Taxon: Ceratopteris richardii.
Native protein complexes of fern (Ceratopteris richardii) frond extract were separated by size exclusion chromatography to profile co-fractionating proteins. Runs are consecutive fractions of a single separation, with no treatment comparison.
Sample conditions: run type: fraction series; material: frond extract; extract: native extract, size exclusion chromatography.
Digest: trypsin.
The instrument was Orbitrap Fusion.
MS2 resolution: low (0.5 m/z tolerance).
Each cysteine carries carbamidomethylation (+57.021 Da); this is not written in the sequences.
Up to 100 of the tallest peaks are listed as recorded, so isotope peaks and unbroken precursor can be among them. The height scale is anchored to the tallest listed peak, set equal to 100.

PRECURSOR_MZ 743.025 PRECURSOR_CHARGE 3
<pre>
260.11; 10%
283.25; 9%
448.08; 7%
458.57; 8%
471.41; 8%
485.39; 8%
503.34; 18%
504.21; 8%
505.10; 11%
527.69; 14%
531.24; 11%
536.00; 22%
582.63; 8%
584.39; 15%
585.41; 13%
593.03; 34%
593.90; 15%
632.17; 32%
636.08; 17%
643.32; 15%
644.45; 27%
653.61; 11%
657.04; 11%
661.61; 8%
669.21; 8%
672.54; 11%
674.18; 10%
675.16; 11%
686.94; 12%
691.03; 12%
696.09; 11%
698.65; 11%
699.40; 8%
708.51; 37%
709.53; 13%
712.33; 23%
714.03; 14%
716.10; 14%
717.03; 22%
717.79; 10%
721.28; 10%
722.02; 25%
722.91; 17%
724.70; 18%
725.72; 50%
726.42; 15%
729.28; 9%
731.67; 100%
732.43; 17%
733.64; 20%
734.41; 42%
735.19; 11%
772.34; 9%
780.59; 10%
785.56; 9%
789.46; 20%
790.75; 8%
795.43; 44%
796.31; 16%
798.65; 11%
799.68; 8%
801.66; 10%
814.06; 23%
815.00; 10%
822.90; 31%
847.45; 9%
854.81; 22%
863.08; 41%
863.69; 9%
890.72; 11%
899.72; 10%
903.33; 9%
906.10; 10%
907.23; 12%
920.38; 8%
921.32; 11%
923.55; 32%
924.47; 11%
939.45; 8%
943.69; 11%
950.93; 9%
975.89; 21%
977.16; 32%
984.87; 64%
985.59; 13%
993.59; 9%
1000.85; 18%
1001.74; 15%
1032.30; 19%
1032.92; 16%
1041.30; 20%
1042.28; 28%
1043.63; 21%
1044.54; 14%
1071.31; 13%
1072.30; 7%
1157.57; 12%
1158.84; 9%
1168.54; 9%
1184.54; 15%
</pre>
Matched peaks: y2 = 260.11, y4 = 503.34, y5 = 632.17, y6 = 795.43, y7 = 923.55, y9 = 1184.54, y9^2 = 593.03, y10^2 = 657.04, y11^2 = 721.28, y16^2 = 950.93, b5 = 471.41, b6 = 584.39, b9^2 = 458.57, b10 = 1043.63, b11 = 1157.57, b13^2 = 717.03, b14^2 = 798.65, b15^2 = 863.08, b16^2 = 920.38, b17^2 = 984.87, y4-H2O = 485.39, b18^2 or y18-H2O^2 = 1041.30, y4+i = 504.21, y6+i = 796.31, y7+i = 924.47, b10+i = 1044.54
Peptide: KVVGSISDEQNM(+15.99)QYENEIK [0.99]
Modifications: oxidation on M12
Theoretical neutral mass: 2226.0474 Da
Matched intensity: 29%
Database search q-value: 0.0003
Source protein: MACPF domain-containing protein (KP509_30G052000, A0A8T2R471)
Species: Ceratopteris richardii